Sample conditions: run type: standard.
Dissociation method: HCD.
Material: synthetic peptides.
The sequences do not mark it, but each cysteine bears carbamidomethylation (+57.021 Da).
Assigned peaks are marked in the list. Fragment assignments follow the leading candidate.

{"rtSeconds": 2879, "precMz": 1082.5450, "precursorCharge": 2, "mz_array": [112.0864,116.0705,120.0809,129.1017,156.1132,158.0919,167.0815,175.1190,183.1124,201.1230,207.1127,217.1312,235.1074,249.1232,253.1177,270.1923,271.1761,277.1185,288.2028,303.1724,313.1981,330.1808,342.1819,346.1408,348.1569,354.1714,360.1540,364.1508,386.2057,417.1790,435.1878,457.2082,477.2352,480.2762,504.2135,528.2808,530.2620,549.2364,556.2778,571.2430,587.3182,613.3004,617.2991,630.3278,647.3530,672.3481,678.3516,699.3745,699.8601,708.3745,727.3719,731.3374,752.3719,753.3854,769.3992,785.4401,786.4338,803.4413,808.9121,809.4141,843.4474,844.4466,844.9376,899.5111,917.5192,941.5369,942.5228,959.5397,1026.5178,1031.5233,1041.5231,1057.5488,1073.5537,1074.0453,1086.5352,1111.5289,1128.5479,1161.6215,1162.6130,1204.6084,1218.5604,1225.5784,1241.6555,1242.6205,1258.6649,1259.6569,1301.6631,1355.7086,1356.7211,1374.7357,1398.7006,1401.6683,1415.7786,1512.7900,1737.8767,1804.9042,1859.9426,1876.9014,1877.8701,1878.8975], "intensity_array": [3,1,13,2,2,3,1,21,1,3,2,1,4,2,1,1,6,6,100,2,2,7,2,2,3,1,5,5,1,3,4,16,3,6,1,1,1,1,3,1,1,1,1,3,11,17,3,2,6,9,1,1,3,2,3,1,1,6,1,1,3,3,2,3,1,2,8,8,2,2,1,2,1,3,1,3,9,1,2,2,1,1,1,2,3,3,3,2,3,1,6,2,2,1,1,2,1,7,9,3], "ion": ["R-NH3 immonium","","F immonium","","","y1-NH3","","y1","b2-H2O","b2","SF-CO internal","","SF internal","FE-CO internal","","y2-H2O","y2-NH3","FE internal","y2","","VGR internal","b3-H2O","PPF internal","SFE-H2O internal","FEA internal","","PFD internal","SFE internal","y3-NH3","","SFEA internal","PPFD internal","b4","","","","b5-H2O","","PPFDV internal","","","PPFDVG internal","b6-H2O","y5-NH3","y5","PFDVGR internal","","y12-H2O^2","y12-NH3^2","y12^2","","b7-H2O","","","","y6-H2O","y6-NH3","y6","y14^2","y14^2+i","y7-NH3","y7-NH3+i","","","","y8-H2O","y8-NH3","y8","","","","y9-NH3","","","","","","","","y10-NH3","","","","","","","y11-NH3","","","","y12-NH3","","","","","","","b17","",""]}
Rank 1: LSFEASNPPFDVGRPFDLR
Estimated probability: 99%
Other possibilities: none
Molecular formula: C99H146N26O29; Calculated monoisotopic mass: 2163.0749 Da; Backbone bonds with an ion: 9 of 18